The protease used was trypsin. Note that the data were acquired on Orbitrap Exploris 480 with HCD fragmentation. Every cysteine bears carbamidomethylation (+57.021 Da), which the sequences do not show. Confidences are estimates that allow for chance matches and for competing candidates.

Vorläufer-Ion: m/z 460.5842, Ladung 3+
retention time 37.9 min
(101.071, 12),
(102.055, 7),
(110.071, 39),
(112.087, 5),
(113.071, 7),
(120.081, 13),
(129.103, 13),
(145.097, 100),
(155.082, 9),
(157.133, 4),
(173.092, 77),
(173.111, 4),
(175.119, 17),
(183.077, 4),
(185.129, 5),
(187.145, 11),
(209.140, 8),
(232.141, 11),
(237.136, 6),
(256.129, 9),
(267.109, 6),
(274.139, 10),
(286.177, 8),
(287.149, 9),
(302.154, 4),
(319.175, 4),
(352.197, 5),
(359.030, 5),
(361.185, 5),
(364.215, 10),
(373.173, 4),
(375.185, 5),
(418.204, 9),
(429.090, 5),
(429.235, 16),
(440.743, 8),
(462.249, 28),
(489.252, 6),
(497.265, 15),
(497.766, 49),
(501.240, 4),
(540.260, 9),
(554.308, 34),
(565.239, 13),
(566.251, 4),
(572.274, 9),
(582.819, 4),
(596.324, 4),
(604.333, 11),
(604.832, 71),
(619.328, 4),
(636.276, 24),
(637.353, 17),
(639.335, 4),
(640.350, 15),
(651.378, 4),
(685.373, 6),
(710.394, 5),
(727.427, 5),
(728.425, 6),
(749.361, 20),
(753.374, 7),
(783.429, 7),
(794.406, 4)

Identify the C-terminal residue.
The residue is arginine (R).

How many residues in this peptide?
Its length is 12 residues.

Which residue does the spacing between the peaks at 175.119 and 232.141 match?
That is a gap of 57.022, so it matches glycine (G) (residue mass 57.021).

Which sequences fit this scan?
{"TATLHEPIREGR": "99%"}

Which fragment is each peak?
175.12 -> y1 +R | 232.14 -> y2 +G | 361.19 -> y3 +E | 727.43 -> y6 +PIR | 364.22 -> y6++ | 497.27 -> y8++ +HE | 604.33 -> y10++ +TL | 173.09 -> b2 +TA | 274.14 -> b3 +T | 710.39 -> y6-NH3 | 155.08 -> b2-H2O | 256.13 -> b3-H2O | 145.10 -> a2 | 352.20 -> internal-TLH | 102.06 -> Imm-E | 110.07 -> Imm-H | 112.09 -> Imm-R-NH3
Likely also present: TALAM(+15.99)GADR, charge 2, m/z 461.23; its peaks: 286.18 -> b3 | 418.20 -> y4 | 565.24 -> y5 | 636.28 -> y6 | 749.36 -> y7